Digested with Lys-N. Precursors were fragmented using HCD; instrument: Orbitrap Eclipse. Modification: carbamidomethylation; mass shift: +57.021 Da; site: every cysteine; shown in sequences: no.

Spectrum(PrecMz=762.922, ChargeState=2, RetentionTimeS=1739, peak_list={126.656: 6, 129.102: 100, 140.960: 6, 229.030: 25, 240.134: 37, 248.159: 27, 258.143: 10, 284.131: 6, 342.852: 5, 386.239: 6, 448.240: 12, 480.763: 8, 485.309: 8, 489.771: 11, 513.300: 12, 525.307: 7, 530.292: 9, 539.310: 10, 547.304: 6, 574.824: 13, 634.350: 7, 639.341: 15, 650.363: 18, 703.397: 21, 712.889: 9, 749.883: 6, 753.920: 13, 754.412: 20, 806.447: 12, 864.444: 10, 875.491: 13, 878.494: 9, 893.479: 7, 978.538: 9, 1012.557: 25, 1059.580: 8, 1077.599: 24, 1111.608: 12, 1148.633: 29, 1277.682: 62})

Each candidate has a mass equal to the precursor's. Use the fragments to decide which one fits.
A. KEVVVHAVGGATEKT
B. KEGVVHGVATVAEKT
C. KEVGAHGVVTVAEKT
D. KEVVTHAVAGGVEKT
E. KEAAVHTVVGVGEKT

B - KEGVVHGVATVAEKT.

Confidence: very high, 99%
Identified fragments:
1277.68  b13
240.13  b2-H2O
1148.63  b12
248.16  y2
1012.56  y10
1077.60  b11
703.40  b14++
754.41  parent-NH3++
650.36  b6
639.34  b13++
574.82  b12++
875.49  y9
753.92  parent-H2O++
1111.61  y11
513.30  b5
448.24  y4
806.45  b8
489.77  b10++
539.31  b11++
258.14  b2
978.54  b10
530.29  y5-NH3
480.76  b10-H2O++
485.31  a5
1059.58  b11-H2O
634.35  y13++
547.30  y5